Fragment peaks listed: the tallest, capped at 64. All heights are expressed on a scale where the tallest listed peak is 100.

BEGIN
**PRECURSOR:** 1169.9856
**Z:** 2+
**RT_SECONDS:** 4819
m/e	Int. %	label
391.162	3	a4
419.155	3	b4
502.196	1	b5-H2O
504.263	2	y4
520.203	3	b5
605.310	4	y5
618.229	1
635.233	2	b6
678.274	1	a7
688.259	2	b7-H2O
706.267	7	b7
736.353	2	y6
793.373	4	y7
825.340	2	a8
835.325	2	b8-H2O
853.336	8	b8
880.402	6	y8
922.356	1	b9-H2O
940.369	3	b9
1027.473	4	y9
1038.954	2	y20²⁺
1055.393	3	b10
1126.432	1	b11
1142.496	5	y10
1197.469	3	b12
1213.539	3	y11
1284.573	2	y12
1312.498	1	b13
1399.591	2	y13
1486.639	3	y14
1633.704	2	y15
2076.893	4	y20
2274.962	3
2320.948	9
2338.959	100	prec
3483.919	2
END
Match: DM(ox)GVTDAFSDAADFSGMTEEVK
How sure: very high, 99%
Elemental formula: C97H147N23O40S2 | Matched intensity: 93% | Observed mass: 2337.957 Da | Residues whose order the peaks leave open: D1-M2, G3-V4, E19-K22

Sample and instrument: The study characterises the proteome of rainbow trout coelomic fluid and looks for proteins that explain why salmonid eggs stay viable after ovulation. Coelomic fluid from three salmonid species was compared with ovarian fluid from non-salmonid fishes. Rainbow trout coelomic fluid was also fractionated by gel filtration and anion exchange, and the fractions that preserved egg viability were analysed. The peptides result from digestion with trypsin. Recorded on timsTOF Pro.